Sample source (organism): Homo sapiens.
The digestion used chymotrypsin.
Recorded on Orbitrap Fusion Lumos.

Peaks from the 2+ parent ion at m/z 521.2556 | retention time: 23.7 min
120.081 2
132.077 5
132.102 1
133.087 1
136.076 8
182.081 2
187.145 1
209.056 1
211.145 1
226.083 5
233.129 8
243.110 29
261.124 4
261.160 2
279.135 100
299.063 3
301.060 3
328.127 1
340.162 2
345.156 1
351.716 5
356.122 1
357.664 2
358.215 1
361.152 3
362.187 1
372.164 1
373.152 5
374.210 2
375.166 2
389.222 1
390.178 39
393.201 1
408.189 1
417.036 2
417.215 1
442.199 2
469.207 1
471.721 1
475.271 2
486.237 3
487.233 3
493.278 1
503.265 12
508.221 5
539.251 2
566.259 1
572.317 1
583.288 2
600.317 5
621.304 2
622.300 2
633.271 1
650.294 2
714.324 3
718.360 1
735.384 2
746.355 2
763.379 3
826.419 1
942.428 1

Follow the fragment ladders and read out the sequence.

With m/z 521.2556 and charge 2+, the precursor has a neutral mass of 1040.497 Da.

The y series is read from the C-terminus and starts from water plus a proton (19.018):
y1 182.081: +163.063 = Y
y2 279.135: +97.054 = P
y3 442.199: +163.064 = Y
y4 539.251: +97.052 = P
Remaining mass between the last y ion and MH+: 502.25 = a gap that this step does not resolve

b ions read from the N-terminal end; the starting point is a proton (1.007):
b2 243.110: +242.103 = maybe N + Q; order not shown
b3 390.178: +147.068 = F
b4 503.265: +113.087 = L/I
b5 600.317: +97.052 = P
b6 763.379: +163.062 = Y
MH+ minus water minus the last b ion: 260.11 = maybe L/I + M(+15.99), or P + Y; order not shown

These steps get as far as [242.103 Da]FLPYPY, leaving the gaps open. Leu and Ile weigh the same, so both are written L.

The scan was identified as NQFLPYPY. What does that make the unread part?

242.103 = NQ (calculated 242.102)
The whole peptide comes to 1040.497 Da, against 1040.497 measured.

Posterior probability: 99%
Explained peaks: 120.081 [immonium F]; 136.076 [immonium Y]; 182.081 [y1]; 211.145 [int(LP)]; 226.083 [b2-NH3]; 243.110 [b2]; 261.124 [y2-H2O]; 261.160 [int(FL)]; 279.135 [y2]; 358.215 [int(FLP)]; 362.187 [a3]; 372.164 [b3-H2O]; 373.152 [b3-NH3]; 374.210 [int(LPY)]; 389.222 [int(QFL)]; 390.178 [b3]; 442.199 [y3]; 475.271 [a4]; 486.237 [b4-NH3]; 503.265 [b4]; 539.251 [y4]; 572.317 [a5]; 583.288 [b5-NH3]; 600.317 [b5]; 735.384 [a6]; 746.355 [b6-NH3]; 763.379 [b6]